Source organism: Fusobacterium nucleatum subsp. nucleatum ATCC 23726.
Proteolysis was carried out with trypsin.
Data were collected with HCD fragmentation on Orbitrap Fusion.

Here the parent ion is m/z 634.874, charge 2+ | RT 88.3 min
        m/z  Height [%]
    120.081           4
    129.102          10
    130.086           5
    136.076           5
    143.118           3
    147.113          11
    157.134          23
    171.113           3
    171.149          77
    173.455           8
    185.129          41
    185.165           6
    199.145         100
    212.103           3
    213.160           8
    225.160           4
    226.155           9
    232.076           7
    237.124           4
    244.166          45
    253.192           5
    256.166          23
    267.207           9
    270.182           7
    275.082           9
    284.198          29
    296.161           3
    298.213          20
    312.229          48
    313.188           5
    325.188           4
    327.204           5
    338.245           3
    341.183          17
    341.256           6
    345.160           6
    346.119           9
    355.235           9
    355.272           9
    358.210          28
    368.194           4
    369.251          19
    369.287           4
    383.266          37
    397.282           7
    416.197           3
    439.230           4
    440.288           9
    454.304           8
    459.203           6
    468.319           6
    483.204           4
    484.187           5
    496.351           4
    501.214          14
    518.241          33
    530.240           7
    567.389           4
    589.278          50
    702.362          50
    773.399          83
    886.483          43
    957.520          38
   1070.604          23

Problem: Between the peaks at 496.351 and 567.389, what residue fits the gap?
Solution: Delta = 71.038; match: alanine (A) (residue mass 71.037).

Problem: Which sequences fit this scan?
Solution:
#1 VVIAIALAC[Carbamidomethyl]NPK (confidence 99%)

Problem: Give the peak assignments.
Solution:
| m/z | ion |
|---|---|
| 129.102 | y_1-H2O |
| 130.086 | y_1-NH3 |
| 147.113 | y_1 |
| 157.134 | internal IA-CO |
| 171.149 | a_2 |
| 185.129 | internal IA |
| 185.165 | internal VI-CO |
| 199.145 | b_2 |
| 212.103 | internal NP |
| 213.160 | internal VI |
| 226.155 | y_2-H2O |
| 232.076 | internal AC[Carbamidomethyl] |
| 244.166 | y_2 |
| 256.166 | internal AIA |
| 275.082 | internal C[Carbamidomethyl]N |
| 284.198 | internal VIA |
| 298.213 | internal IAI |
| 312.229 | b_3 |
| 341.183 | y_3-NH3 |
| 345.160 | internal LAC[Carbamidomethyl] |
| 346.119 | internal AC[Carbamidomethyl]N |
| 355.272 | a_4 |
| 358.210 | y_3 |
| 369.251 | internal IAIA |
| 383.266 | b_4 |
| 397.282 | internal VIAI |
| 416.197 | internal ALAC[Carbamidomethyl] |
| 459.203 | internal LAC[Carbamidomethyl]N |
| 496.351 | b_5 |
| 501.214 | y_4-NH3 |
| 518.241 | y_4 |
| 567.389 | b_6 |
| 589.278 | y_5 |
| 702.362 | y_6 |
| 773.399 | y_7 |
| 886.483 | y_8 |
| 957.520 | y_9 |
| 1070.604 | y_10 |

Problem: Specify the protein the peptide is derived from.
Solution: ABC transporter, ATP-binding protein (oppD2, D5RBV0), residues 164 to 175.

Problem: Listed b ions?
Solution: b2, b3, b4, b5 and b6.